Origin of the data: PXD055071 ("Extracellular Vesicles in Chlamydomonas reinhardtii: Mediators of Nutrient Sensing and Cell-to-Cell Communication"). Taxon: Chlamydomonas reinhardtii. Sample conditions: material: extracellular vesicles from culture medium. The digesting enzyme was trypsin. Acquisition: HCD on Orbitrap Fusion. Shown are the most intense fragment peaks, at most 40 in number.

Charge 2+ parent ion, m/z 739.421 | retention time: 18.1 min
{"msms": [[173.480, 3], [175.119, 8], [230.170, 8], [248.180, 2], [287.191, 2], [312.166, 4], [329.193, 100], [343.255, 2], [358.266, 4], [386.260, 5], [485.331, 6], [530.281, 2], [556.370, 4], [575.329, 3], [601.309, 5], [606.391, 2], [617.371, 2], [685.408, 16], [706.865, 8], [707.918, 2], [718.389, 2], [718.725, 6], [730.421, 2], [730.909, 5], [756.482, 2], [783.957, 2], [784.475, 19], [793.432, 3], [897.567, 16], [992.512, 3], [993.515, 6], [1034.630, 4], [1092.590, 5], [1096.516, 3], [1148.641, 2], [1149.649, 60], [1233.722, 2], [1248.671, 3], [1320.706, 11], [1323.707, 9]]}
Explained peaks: 175.12 = y1 +R, 329.19 = y3 +PG, 793.43 = y7, 993.52 = y9 +AE, 1092.59 = y10 +V, 287.19 = b1 +[TMT6plex]-G, 386.26 = b2 +V, 485.33 = b3 +V, 556.37 = b4 +A, 685.41 = b5 +E, 784.48 = b6 +V, 897.57 = b7 +I, 1034.63 = b8 +H, 1149.65 = b9 +D, 575.33 = b9++, 312.17 = y3-NH3, 358.27 = a2, 756.48 = a6, 730.42 = prec-H2O++, 730.91 = prec-NH3++, 230.17 = whole tag
Ranked matches:
#1 [TMT6plex]-GVVAEVIHDPGR (99%)
Formula: C62[13C]4H109N18[15N]O19
Intensity explained: 80%
Bonds covered: 10 of 11
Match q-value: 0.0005
Source protein: Uncharacterized protein (CHLRE_12g535851v5, A0A2K3D552)
Location: 71-82
Neutral mass: 1476.827 Da